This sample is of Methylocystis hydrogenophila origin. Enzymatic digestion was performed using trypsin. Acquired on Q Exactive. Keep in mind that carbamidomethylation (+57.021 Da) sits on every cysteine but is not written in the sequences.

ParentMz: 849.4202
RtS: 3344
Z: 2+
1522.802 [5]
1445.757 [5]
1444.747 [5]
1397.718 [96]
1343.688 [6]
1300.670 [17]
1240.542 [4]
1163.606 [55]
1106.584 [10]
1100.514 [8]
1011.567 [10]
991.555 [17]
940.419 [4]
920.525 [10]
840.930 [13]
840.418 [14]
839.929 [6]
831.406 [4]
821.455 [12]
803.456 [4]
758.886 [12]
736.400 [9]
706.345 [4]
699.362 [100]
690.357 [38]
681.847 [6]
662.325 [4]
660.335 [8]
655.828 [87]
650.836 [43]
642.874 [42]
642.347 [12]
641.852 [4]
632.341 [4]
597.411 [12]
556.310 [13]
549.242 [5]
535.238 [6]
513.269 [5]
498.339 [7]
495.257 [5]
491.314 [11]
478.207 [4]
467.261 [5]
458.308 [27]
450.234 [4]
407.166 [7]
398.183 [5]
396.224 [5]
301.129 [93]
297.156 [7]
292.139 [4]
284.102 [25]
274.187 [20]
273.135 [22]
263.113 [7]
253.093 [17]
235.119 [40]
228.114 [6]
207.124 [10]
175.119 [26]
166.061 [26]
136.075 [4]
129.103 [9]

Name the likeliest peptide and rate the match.
YHPHGDAAIYDALVR
Conf.: 99%

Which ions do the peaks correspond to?
699.362 y13 2+ | 1397.718 y13 | 301.129 b2 | 1163.606 y11 | 650.836 y12 2+ | 235.119 HP internal | 690.357 y13-H2O 2+ | 458.308 y4 | 175.119 y1 | 273.135 a2 | 274.187 y2 | 991.555 y9 | 1300.670 y12 | 840.418 precursor-H2O 2+ | 556.310 y5-NH3 | 758.886 y14-H2O 2+ | 920.525 y8 | 1106.584 y10 | 207.124 HP-CO internal | 736.400 y6 | 407.166 PHGD internal | 535.238 b4 | 549.242 PHGDAA internal | 398.183 b3 | 136.075 imm Y | 1240.542 b11 | 292.139 PHG internal | 478.207 PHGDA internal

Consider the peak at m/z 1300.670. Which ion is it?
The identity of the m/z 1300.670 peak is y12: the last 12 residues (HGDAAIYDALVR), charge 1+.

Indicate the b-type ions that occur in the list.
b2, b3, b4 and b11.

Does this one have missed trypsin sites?
None present.

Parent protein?
DNA gyrase subunit A (gyrA_1, A0A9W6LSG0, Methylocystis echinoides), residues 82 to 96 (shared; other genes: 1).